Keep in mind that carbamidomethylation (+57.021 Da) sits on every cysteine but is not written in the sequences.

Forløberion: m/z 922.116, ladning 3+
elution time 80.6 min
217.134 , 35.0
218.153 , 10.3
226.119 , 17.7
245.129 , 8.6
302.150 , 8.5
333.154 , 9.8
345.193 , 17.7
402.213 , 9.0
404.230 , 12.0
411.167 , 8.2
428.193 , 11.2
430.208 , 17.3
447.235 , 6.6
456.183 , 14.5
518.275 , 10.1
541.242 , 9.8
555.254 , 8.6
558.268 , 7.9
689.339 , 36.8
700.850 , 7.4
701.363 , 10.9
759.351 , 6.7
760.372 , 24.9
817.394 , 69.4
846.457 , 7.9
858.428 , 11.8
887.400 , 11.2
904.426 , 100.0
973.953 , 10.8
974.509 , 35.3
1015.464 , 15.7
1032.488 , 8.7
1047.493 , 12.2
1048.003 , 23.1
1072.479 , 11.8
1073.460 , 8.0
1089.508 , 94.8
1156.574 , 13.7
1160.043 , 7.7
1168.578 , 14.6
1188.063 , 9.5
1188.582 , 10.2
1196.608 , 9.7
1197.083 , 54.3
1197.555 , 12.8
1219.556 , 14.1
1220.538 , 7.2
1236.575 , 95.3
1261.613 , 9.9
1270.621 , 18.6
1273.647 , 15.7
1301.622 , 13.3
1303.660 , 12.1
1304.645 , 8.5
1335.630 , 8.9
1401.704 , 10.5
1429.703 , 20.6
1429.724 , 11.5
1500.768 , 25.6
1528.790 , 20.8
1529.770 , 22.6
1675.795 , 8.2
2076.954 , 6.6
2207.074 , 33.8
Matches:
* AGPFGQLFRPD(-h2o)NFVFGQSGAGNNWAK: 0.85
Modifications: dehydration on D11 | Elemental formula: C128H178N36O34 | Monoisotopic mass: 2763.3306 Da | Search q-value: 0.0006 | Source protein: Tubulin beta chain (SMACR_00640, A0A8S8ZB69) | Protein's organism: Sordaria macrospora
Peak assignments:
218.15	y2
404.23	y3
518.28	y4
689.34	y6
760.37	y7
817.39	y8
904.43	y9
1032.49	y10
1089.51	y11
1236.58	y12
1335.63	y13
973.95	y18^2
1047.49	y19^2
2207.07	y20
226.12	b3
430.21	b5
558.27	b6
974.51	b9
1168.58	b11
1429.70	b13
887.40	y9-17
1015.46	y10-17
1072.48	y11-17
1219.56	y12-17
2076.95	y19-17
1188.06	y22-17^2
1261.61	y23-17^2
541.24	b6-17
858.43	b16-17^2
402.21	a5
1401.70	a13
217.13	internal PF-28
245.13	internal PF
302.15	internal GPF
333.15	internal FGQ
555.25	internal PD(-h2o)NFV
1048.00	y19^2 iso1

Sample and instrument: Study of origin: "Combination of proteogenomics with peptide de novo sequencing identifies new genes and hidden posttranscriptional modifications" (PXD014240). The biological material was derived from Sordaria macrospora. Recorded for this sample: strain: R19027 (wild type); genotype: wild type; genome: PRJNA391581; material: mycelium; time: 7 days; medium: BMM liquid medium; method: trypsin digestion, pH 8. Digestion: trypsin.